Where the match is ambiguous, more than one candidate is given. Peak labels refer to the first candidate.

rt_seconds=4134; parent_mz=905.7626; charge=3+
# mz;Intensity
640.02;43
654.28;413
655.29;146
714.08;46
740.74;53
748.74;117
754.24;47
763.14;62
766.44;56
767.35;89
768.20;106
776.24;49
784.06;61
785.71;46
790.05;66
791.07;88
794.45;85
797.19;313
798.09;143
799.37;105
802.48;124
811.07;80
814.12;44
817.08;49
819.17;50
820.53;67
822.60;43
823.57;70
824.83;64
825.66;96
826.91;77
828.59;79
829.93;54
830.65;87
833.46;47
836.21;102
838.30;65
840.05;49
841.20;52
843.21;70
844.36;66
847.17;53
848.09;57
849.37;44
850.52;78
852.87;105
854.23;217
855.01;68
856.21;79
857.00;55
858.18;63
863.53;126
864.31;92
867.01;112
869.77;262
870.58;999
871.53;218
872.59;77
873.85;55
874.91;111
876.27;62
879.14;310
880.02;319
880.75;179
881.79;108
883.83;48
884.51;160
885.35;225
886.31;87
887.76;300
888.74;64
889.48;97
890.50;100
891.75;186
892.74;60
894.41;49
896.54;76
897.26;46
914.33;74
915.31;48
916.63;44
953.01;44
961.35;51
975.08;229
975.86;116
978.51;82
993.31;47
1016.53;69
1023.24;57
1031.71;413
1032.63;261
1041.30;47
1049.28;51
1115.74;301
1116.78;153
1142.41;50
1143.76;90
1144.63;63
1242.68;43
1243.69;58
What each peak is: 654.28 is y6+ | 767.35 is y7+ | 849.37 is b7+ | 975.08 is b16++ | 1031.71 is b17++ | 655.29 is y6+ isotope
Match: (cam)-YIVDADDRSGEYSC(cam)IFLPEPVGR - speculative

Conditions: Proteins were cut into peptides with trypsin. Fragmented by CID. Fragment tolerance: 0.5 m/z.